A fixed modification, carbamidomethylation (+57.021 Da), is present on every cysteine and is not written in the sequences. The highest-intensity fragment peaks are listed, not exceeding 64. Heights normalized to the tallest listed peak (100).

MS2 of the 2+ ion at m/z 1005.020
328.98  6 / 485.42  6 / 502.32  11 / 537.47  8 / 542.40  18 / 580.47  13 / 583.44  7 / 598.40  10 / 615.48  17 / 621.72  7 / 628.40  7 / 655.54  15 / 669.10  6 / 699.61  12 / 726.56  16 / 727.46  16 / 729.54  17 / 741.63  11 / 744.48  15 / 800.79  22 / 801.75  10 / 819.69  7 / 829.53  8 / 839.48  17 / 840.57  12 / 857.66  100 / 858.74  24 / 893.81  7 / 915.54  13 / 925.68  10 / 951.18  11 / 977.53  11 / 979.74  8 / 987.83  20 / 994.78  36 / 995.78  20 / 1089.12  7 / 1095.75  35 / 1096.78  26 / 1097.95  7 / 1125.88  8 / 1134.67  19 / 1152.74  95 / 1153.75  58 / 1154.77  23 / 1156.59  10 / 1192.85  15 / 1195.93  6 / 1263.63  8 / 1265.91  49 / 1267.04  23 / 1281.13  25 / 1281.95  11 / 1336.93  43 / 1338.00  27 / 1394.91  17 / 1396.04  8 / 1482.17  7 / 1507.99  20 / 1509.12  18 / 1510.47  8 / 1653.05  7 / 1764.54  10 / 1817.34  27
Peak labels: 502.32 -> y(4), 615.48 -> y(5) +I, 729.54 -> y(6) +N, 800.79 -> y(7) +A, 994.78 -> y(9) +HG, 1095.75 -> y(10) +T, 1152.74 -> y(11) +G, 1265.91 -> y(12) +I, 1336.93 -> y(13) +A, 669.10 -> y(13)²⁺, 819.69 -> y(16)²⁺ +MGL, 744.48 -> b(7), 1394.91 -> b(14), 1507.99 -> b(15) +I, 542.40 -> b(5)-H2O, 655.54 -> b(6)-H2O, 726.56 -> b(7)-H2O, 1134.67 -> b(11)-H2O, 857.66 -> y(8) or b(8), 801.75 -> y(7)+i, 995.78 -> y(9)+i, 1096.78 -> y(10)+i, 1153.75 -> y(11)+i, 1267.04 -> y(12)+i, 1338.00 -> y(13)+i, 1396.04 -> b(14)+i, 1509.12 -> b(15)+i
Top candidate: EELMGLAIGTHGANIQQAR (high, 99%)
PTMs: none
Molecular formula: C84H141N27O28S
Theoretical neutral mass: 2008.0160 Da
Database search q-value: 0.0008
Residues the ladder does not order: E1-L3, M4-L6, H11-G12, Q16-R19

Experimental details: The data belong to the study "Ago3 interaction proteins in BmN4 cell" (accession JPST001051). Sample: Bombyx mori. Sample details: strain: BmN4; material: cell lysate; extract: anti-Ago3 immunoprecipitate. The peptides come from proteins digested with trypsin. These are CID spectra acquired on LTQ Orbitrap Velos. Fragment masses are of low resolution, good to about 0.5 m/z.